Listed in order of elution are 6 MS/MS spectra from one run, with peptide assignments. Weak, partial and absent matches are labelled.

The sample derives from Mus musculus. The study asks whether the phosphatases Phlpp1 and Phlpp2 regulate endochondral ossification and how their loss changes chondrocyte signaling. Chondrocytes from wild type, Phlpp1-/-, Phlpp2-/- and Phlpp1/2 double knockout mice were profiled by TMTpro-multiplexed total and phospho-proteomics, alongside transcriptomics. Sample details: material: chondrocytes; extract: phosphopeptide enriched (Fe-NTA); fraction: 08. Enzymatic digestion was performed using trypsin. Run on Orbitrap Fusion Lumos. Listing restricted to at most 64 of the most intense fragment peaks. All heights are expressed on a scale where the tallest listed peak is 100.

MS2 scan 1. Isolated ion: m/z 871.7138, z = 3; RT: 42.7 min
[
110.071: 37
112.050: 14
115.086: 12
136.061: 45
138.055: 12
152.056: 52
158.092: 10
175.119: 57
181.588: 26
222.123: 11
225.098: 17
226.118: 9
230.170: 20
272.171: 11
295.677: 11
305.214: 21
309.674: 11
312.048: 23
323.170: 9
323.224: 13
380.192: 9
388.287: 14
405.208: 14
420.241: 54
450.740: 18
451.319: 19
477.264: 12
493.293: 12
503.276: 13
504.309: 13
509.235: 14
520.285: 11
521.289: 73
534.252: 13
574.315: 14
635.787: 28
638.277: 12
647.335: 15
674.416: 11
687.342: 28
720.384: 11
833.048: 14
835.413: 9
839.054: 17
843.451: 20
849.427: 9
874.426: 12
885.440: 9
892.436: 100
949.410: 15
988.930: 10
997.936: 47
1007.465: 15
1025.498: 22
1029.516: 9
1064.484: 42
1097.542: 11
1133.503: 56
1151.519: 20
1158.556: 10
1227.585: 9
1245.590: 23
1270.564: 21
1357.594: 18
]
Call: (tmtpro)-DTPPQGEESHS(ph)GDGSTLETER
Conf.: 0.99
Other candidates: -
Peak labels:
[
110.071: 37 "imm. H"
112.050: 14 "?"
115.086: 12 "?"
136.061: 45 "?"
138.055: 12 "?"
152.056: 52 "?"
158.092: 10 "y_1-NH3"
175.119: 57 "y_1"
181.588: 26 "?"
222.123: 11 "?"
225.098: 17 "SH internal"
226.118: 9 "PQ internal"
230.170: 20 "?"
272.171: 11 "?"
295.677: 11 "?"
305.214: 21 "whole tag"
309.674: 11 "?"
312.048: 23 "?"
323.170: 9 "PPQ internal"
323.224: 13 "?"
380.192: 9 "PPQG internal"
388.287: 14 "?"
405.208: 14 "y_3"
420.241: 54 "b_1"
450.740: 18 "?"
451.319: 19 "?"
477.264: 12 "?"
493.293: 12 "a_2"
503.276: 13 "b_2-H2O"
504.309: 13 "?"
509.235: 14 "PPQGE internal"
520.285: 11 "?"
521.289: 73 "b_2"
534.252: 13 "y_4"
574.315: 14 "?"
635.787: 28 "y_12-H3PO4²⁺"
638.277: 12 "PPQGEE internal"
647.335: 15 "y_5"
674.416: 11 "?"
687.342: 28 "?"
720.384: 11 "?"
833.048: 14 "?"
835.413: 9 "y_7"
839.054: 17 "precursor-H3PO4³⁺"
843.451: 20 "b_5"
849.427: 9 "?"
874.426: 12 "y_8-H2O"
885.440: 9 "?"
892.436: 100 "y_8"
949.410: 15 "y_18-H3PO4²⁺"
988.930: 10 "?"
997.936: 47 "y_19-H3PO4²⁺"
1007.465: 15 "y_9"
1025.498: 22 "?"
1029.516: 9 "b_7"
1064.484: 42 "y_10"
1097.542: 11 "?"
1133.503: 56 "y_11-H3PO4"
1151.519: 20 "?"
1158.556: 10 "b_8"
1227.585: 9 "b_9-H2O"
1245.590: 23 "b_9"
1270.564: 21 "y_12-H3PO4"
1357.594: 18 "y_13-H3PO4"
]

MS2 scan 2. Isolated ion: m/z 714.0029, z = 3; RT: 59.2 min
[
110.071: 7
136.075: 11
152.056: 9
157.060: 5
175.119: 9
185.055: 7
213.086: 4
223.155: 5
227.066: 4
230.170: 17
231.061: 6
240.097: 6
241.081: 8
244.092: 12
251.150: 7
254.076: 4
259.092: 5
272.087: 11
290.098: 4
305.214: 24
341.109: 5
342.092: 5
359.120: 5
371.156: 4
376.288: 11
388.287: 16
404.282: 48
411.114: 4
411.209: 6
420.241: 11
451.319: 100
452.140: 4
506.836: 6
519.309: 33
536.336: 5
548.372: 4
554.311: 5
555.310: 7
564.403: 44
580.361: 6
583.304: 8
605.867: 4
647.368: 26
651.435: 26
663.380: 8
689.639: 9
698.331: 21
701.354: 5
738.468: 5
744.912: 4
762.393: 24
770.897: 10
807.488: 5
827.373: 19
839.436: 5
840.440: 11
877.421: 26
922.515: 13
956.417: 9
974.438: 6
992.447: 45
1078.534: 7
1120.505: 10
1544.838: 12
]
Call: (tmtpro)-VDQDDDQDS(ph)SSLK(tmtpro)
Conf.: 0.95
Other candidates: -
Peak labels:
[
110.071: 7 "?"
136.075: 11 "?"
152.056: 9 "?"
157.060: 5 "?"
175.119: 9 "?"
185.055: 7 "?"
213.086: 4 "?"
223.155: 5 "?"
227.066: 4 "?"
230.170: 17 "?"
231.061: 6 "DD internal"
240.097: 6 "?"
241.081: 8 "?"
244.092: 12 "DQ internal"
251.150: 7 "?"
254.076: 4 "?"
259.092: 5 "?"
272.087: 11 "?"
290.098: 4 "?"
305.214: 24 "whole tag"
341.109: 5 "?"
342.092: 5 "?"
359.120: 5 "DQD internal"
371.156: 4 "?"
376.288: 11 "a_1"
388.287: 16 "?"
404.282: 48 "b_1"
411.114: 4 "?"
411.209: 6 "?"
420.241: 11 "?"
451.319: 100 "y_1"
452.140: 4 "?"
506.836: 6 "?"
519.309: 33 "b_2"
536.336: 5 "?"
548.372: 4 "?"
554.311: 5 "?"
555.310: 7 "?"
564.403: 44 "y_2"
580.361: 6 "?"
583.304: 8 "y_8-H3PO4²⁺"
605.867: 4 "?"
647.368: 26 "b_3"
651.435: 26 "y_3"
663.380: 8 "?"
689.639: 9 "?"
698.331: 21 "y_10-H3PO4²⁺"
701.354: 5 "?"
738.468: 5 "y_4"
744.912: 4 "?"
762.393: 24 "b_4"
770.897: 10 "?"
807.488: 5 "y_5-H3PO4"
827.373: 19 "?"
839.436: 5 "?"
840.440: 11 "?"
877.421: 26 "b_5"
922.515: 13 "y_6-H3PO4"
956.417: 9 "?"
974.438: 6 "b_6-H2O"
992.447: 45 "b_6"
1078.534: 7 "?"
1120.505: 10 "b_7"
1544.838: 12 "?"
]

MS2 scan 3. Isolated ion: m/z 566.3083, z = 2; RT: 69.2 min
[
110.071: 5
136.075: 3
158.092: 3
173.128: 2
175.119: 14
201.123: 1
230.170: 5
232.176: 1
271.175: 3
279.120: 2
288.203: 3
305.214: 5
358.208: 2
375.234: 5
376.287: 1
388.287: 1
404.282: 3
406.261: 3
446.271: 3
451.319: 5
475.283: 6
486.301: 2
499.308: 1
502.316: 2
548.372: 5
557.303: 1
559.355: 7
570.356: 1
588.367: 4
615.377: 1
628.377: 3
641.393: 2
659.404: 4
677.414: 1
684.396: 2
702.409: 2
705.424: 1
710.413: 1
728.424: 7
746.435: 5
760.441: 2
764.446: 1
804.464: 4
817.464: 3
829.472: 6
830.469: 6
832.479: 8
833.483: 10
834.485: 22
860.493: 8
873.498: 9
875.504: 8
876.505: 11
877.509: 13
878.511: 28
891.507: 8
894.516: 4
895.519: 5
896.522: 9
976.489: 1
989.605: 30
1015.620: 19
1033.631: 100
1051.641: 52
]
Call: (tmtpro)-TS(ph)LASLR
Conf.: 0.80
Other candidates: (tmtpro)-TS(ph)IASLR - 0.10
Peak labels (best match):
[
110.071: 5 "?"
136.075: 3 "?"
158.092: 3 "y_1-NH3"
173.128: 2 "?"
175.119: 14 "y_1"
201.123: 1 "?"
230.170: 5 "?"
232.176: 1 "?"
271.175: 3 "y_2-NH3"
279.120: 2 "?"
288.203: 3 "y_2"
305.214: 5 "whole tag"
358.208: 2 "y_3-NH3"
375.234: 5 "y_3"
376.287: 1 "?"
388.287: 1 "?"
404.282: 3 "?"
406.261: 3 "b_1"
446.271: 3 "y_4"
451.319: 5 "?"
475.283: 6 "b_2-H3PO4"
486.301: 2 "?"
499.308: 1 "?"
502.316: 2 "?"
548.372: 5 "?"
557.303: 1 "precursor-H2O²⁺"
559.355: 7 "y_5"
570.356: 1 "?"
588.367: 4 "b_3-H3PO4"
615.377: 1 "?"
628.377: 3 "y_6-H3PO4"
641.393: 2 "?"
659.404: 4 "b_4-H3PO4"
677.414: 1 "?"
684.396: 2 "?"
702.409: 2 "?"
705.424: 1 "?"
710.413: 1 "?"
728.424: 7 "?"
746.435: 5 "b_5-H3PO4"
760.441: 2 "?"
764.446: 1 "?"
804.464: 4 "?"
817.464: 3 "?"
829.472: 6 "?"
830.469: 6 "?"
832.479: 8 "?"
833.483: 10 "?"
834.485: 22 "?"
860.493: 8 "?"
873.498: 9 "?"
875.504: 8 "?"
876.505: 11 "?"
877.509: 13 "?"
878.511: 28 "?"
891.507: 8 "?"
894.516: 4 "?"
895.519: 5 "?"
896.522: 9 "?"
976.489: 1 "?"
989.605: 30 "?"
1015.620: 19 "?"
1033.631: 100 "?"
1051.641: 52 "?"
]

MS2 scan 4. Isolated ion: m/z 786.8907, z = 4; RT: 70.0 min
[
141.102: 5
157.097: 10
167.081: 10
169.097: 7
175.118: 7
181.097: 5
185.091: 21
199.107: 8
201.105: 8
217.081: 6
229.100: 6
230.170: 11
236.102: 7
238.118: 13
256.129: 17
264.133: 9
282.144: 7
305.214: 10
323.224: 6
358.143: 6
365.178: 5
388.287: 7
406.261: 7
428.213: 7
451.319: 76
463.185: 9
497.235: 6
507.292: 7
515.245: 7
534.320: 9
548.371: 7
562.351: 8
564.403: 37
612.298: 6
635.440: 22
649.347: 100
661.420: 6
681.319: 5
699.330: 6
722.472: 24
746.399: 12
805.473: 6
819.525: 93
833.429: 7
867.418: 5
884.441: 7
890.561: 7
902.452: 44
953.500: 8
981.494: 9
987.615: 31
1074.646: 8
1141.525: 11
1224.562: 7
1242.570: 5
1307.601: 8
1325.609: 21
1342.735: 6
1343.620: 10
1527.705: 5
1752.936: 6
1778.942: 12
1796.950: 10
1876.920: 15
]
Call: (tmtpro)-TQDPSS(ph)PC(cam)TTPSPTTQSPAPSAIK(tmtpro)
Conf.: 0.90
Other candidates: (tmtpro)-TQDPSSPC(cam)TT(ph)PSPTTQSPAPSAIK(tmtpro) - 0.05
Peak labels (best match):
[
141.102: 5 "PA-CO internal"
157.097: 10 "PS-CO internal"
167.081: 10 "PS-H2O internal"
169.097: 7 "PA internal"
175.118: 7 "?"
181.097: 5 "TP-H2O internal"
185.091: 21 "PS internal"
199.107: 8 "TP internal"
201.105: 8 "?"
217.081: 6 "?"
229.100: 6 "?"
230.170: 11 "?"
236.102: 7 "?"
238.118: 13 "SPA-H2O internal"
256.129: 17 "SPA internal"
264.133: 9 "PSP-H2O internal"
282.144: 7 "PSP internal"
305.214: 10 "whole tag"
323.224: 6 "?"
358.143: 6 "?"
365.178: 5 "?"
388.287: 7 "?"
406.261: 7 "b_1"
428.213: 7 "PTTQ internal"
451.319: 76 "y_1"
463.185: 9 "?"
497.235: 6 "?"
507.292: 7 "?"
515.245: 7 "PTTQS internal"
534.320: 9 "b_2"
548.371: 7 "?"
562.351: 8 "?"
564.403: 37 "y_2"
612.298: 6 "PSPTTQ internal"
635.440: 22 "y_3"
649.347: 100 "b_3"
661.420: 6 "?"
681.319: 5 "?"
699.330: 6 "?"
722.472: 24 "y_4"
746.399: 12 "b_4"
805.473: 6 "?"
819.525: 93 "y_5"
833.429: 7 "b_5"
867.418: 5 "?"
884.441: 7 "?"
890.561: 7 "y_6"
902.452: 44 "b_6-H3PO4"
953.500: 8 "?"
981.494: 9 "?"
987.615: 31 "y_7"
1074.646: 8 "y_8"
1141.525: 11 "?"
1224.562: 7 "?"
1242.570: 5 "?"
1307.601: 8 "?"
1325.609: 21 "?"
1342.735: 6 "?"
1343.620: 10 "?"
1527.705: 5 "?"
1752.936: 6 "?"
1778.942: 12 "?"
1796.950: 10 "?"
1876.920: 15 "?"
]

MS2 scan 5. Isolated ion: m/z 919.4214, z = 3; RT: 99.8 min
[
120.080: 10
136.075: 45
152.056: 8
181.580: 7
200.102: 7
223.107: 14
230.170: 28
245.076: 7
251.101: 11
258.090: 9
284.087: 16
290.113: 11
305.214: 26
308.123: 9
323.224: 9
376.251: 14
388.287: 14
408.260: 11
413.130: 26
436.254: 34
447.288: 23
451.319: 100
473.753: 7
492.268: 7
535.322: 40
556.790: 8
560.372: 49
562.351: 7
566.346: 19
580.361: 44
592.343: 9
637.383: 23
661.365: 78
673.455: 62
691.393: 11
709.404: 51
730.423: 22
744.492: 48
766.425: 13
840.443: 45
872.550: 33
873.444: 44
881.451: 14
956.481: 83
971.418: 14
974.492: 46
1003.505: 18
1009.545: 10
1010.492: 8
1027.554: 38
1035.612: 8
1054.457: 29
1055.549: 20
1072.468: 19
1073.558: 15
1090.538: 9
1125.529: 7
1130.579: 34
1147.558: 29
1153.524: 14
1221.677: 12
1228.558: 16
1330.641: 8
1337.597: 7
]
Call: (tmtpro)-MVGS(ph)PDTVGMSYGSYMEEK(tmtpro)
Conf.: 0.99
Other candidates: -
Peak labels:
[
120.080: 10 "?"
136.075: 45 "imm. Y"
152.056: 8 "?"
181.580: 7 "?"
200.102: 7 "?"
223.107: 14 "SY-CO internal"
230.170: 28 "?"
245.076: 7 "?"
251.101: 11 "SY internal"
258.090: 9 "?"
284.087: 16 "?"
290.113: 11 "SYG-H2O internal"
305.214: 26 "whole tag"
308.123: 9 "SYG internal"
323.224: 9 "?"
376.251: 14 "?"
388.287: 14 "?"
408.260: 11 "a_1"
413.130: 26 "?"
436.254: 34 "b_1"
447.288: 23 "?"
451.319: 100 "y_1"
473.753: 7 "?"
492.268: 7 "?"
535.322: 40 "b_2"
556.790: 8 "?"
560.372: 49 "?"
562.351: 7 "y_2-H2O"
566.346: 19 "?"
580.361: 44 "y_2"
592.343: 9 "b_3"
637.383: 23 "?"
661.365: 78 "b_4-H3PO4"
673.455: 62 "?"
691.393: 11 "y_3-H2O"
709.404: 51 "y_3"
730.423: 22 "?"
744.492: 48 "?"
766.425: 13 "?"
840.443: 45 "y_4"
872.550: 33 "?"
873.444: 44 "b_6-H3PO4"
881.451: 14 "?"
956.481: 83 "?"
971.418: 14 "b_6"
974.492: 46 "b_7-H3PO4"
1003.505: 18 "y_5"
1009.545: 10 "?"
1010.492: 8 "?"
1027.554: 38 "?"
1035.612: 8 "?"
1054.457: 29 "b_7-H2O"
1055.549: 20 "?"
1072.468: 19 "b_7"
1073.558: 15 "b_8-H3PO4"
1090.538: 9 "y_6"
1125.529: 7 "?"
1130.579: 34 "b_9-H3PO4"
1147.558: 29 "y_7"
1153.524: 14 "b_8-H2O"
1221.677: 12 "?"
1228.558: 16 "b_9"
1330.641: 8 "?"
1337.597: 7 "?"
]

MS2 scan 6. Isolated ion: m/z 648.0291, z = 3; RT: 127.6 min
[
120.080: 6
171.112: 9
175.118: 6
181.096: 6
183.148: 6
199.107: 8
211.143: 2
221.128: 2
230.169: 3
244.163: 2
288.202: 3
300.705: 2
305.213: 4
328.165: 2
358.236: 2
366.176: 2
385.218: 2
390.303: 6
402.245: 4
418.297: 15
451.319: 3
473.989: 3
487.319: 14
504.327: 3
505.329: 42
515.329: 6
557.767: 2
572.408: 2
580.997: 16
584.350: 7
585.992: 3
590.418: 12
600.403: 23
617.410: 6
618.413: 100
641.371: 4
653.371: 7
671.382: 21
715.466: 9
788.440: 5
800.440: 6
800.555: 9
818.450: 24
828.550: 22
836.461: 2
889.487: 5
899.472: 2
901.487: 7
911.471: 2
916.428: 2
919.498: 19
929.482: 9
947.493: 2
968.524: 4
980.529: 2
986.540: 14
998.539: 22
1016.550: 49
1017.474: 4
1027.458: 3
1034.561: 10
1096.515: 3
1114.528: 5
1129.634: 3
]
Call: (tmtpro)-ISLPLPTFSS(ph)LNLR
Conf.: 0.90
Other candidates: (tmtpro)-ISLPLPTFS(ph)SLNLR - 0.05
Peak labels (best match):
[
120.080: 6 "imm. F"
171.112: 9 "PT-CO internal"
175.118: 6 "y_1"
181.096: 6 "PT-H2O internal"
183.148: 6 "LP-CO internal"
199.107: 8 "PT internal"
211.143: 2 "LP internal"
221.128: 2 "?"
230.169: 3 "?"
244.163: 2 "?"
288.202: 3 "y_2"
300.705: 2 "?"
305.213: 4 "whole tag"
328.165: 2 "?"
358.236: 2 "?"
366.176: 2 "?"
385.218: 2 "y_3-NH3"
390.303: 6 "a_1"
402.245: 4 "y_3"
418.297: 15 "b_1"
451.319: 3 "?"
473.989: 3 "?"
487.319: 14 "b_2-H2O"
504.327: 3 "?"
505.329: 42 "b_2"
515.329: 6 "y_4"
557.767: 2 "y_9²⁺"
572.408: 2 "?"
580.997: 16 "?"
584.350: 7 "y_5-H3PO4"
585.992: 3 "?"
590.418: 12 "a_3"
600.403: 23 "b_3-H2O"
617.410: 6 "?"
618.413: 100 "b_3"
641.371: 4 "?"
653.371: 7 "?"
671.382: 21 "y_6-H3PO4"
715.466: 9 "b_4"
788.440: 5 "?"
800.440: 6 "?"
800.555: 9 "a_5"
818.450: 24 "y_7-H3PO4"
828.550: 22 "b_5"
836.461: 2 "?"
889.487: 5 "?"
899.472: 2 "?"
901.487: 7 "?"
911.471: 2 "?"
916.428: 2 "y_7"
919.498: 19 "y_8-H3PO4"
929.482: 9 "?"
947.493: 2 "?"
968.524: 4 "?"
980.529: 2 "?"
986.540: 14 "?"
998.539: 22 "?"
1016.550: 49 "y_9-H3PO4"
1017.474: 4 "y_8"
1027.458: 3 "?"
1034.561: 10 "?"
1096.515: 3 "y_9-H2O"
1114.528: 5 "y_9"
1129.634: 3 "y_10-H3PO4"
]